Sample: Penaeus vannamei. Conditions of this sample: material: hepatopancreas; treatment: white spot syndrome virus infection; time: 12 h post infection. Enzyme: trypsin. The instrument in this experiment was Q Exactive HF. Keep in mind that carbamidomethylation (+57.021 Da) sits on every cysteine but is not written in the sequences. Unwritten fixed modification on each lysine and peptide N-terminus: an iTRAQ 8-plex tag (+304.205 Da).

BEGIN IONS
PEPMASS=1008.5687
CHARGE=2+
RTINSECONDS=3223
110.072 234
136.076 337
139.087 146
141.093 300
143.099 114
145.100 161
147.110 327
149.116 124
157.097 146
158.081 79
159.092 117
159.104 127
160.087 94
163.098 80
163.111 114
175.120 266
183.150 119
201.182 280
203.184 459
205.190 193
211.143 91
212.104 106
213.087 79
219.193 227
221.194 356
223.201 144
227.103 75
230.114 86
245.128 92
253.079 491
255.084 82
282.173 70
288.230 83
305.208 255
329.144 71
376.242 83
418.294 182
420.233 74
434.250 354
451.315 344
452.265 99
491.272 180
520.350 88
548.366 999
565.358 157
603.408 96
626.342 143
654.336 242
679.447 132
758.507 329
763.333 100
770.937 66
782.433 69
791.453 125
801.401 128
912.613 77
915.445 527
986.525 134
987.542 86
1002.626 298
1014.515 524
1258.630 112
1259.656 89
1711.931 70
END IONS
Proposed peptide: EGYFNVPFPLPK
Probability: 99%
Alternative assignments: none
Precursor mass error: -5.6 ppm
Matched intensity: 40%
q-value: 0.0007
Protein: Aminopeptidase (C7M84_014558, A0A423ST31)
Protein's organism: Penaeus vannamei
Observed mass: 2015.123 Da
Peak identities: 136.076 [imm(Y)], 305.208 [cleaved tag], 434.250 [b1], 451.315 [y1], 491.272 [b2], 548.366 [y2], 626.342 [a3], 654.336 [b3], 758.507 [y4], 801.401 [b4], 915.445 [b5], 1002.626 [y6], 1014.515 [b6], 1258.630 [b8]